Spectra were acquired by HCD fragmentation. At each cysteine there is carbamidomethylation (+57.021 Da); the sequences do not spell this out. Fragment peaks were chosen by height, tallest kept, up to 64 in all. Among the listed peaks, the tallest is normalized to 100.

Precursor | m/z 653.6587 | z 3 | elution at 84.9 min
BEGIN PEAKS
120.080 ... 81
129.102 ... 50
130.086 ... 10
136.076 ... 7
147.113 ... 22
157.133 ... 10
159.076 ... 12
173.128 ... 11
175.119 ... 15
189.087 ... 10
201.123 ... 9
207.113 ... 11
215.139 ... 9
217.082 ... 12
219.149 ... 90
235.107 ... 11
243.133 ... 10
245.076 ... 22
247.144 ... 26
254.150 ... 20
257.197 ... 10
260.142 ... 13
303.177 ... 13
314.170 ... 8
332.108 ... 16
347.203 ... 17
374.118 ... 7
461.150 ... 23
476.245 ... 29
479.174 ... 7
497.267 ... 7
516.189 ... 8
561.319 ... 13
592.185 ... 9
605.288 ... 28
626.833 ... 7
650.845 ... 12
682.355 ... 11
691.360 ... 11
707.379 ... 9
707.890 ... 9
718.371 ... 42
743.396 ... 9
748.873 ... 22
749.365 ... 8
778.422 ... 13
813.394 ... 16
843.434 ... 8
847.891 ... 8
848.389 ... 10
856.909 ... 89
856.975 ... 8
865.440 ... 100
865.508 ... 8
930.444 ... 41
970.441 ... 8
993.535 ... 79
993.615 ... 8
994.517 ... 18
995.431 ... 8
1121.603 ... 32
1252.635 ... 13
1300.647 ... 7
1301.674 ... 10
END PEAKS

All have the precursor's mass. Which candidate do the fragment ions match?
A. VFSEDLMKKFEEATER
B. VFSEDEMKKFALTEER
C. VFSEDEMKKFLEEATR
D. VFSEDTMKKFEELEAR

Choose C, VFSEDEMKKFLEEATR.

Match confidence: 99%
What each peak is:
ion	m/z
imm(F)	120.080
y(1)	175.119
int SE-CO	189.087
int FS-CO	207.113
int LE-CO	215.139
int SE	217.082
a(2)	219.149
int FS	235.107
int LE	243.133
int ED	245.076
b(2)	247.144
int KK	257.197
int MK	260.142
int SED	332.108
y(3)	347.203
int EDE	374.118
int SEDE	461.150
y(4)	476.245
int FSED	479.174
y(8)²⁺	497.267
y(9)²⁺	561.319
y(5)	605.288
y(10)²⁺	626.833
y(11)-H2O²⁺	682.355
y(11)²⁺	691.360
y(6)	718.371
y(12)²⁺	748.873
y(13)²⁺	813.394
y(14)-NH3²⁺	848.389
y(14)²⁺	856.909
y(7)	865.440
y(15)²⁺	930.444
y(8)	993.535